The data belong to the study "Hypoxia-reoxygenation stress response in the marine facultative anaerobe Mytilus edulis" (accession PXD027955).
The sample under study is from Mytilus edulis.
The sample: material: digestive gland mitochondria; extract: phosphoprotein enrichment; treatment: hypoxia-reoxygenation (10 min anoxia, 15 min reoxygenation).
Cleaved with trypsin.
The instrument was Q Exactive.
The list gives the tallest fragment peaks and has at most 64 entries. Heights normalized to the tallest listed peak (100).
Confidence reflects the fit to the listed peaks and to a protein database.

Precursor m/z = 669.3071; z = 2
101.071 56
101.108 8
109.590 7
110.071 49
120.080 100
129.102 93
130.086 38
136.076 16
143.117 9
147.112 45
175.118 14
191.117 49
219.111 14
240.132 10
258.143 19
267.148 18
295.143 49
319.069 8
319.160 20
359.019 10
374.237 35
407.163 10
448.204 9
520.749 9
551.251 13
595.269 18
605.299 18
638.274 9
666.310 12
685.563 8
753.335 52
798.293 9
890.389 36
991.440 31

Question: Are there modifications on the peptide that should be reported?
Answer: No modifications to list.

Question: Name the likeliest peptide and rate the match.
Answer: AFQTHSAFEGDK (very high)

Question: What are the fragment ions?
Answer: 101.071 imm(Q); 101.108 imm(K); 110.071 imm(H); 120.080 imm(F); 129.102 y1-18; 130.086 y1-17; 147.112 y1; 191.117 a2; 219.111 b2; 319.160 y3; 448.204 y4; 551.251 y10-18^2; 595.269 y5; 666.310 y6; 753.335 y7; 890.389 y8; 991.440 y9

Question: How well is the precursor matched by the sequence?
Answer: Error in ppm: -3.8 (calculated m/z 669.3097).

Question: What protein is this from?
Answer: Eukaryotic translation initiation factor 4E type 3-A,Eukaryotic translation initiation factor 4E type 3,Eukaryotic translation initiation factor 4E type 3-B (MEDL_7321, A0A8S3Q9E3), residues 138 to 149.

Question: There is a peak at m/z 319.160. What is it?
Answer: m/z 319.160: y3, the last 3 residues (GDK), charge 1+.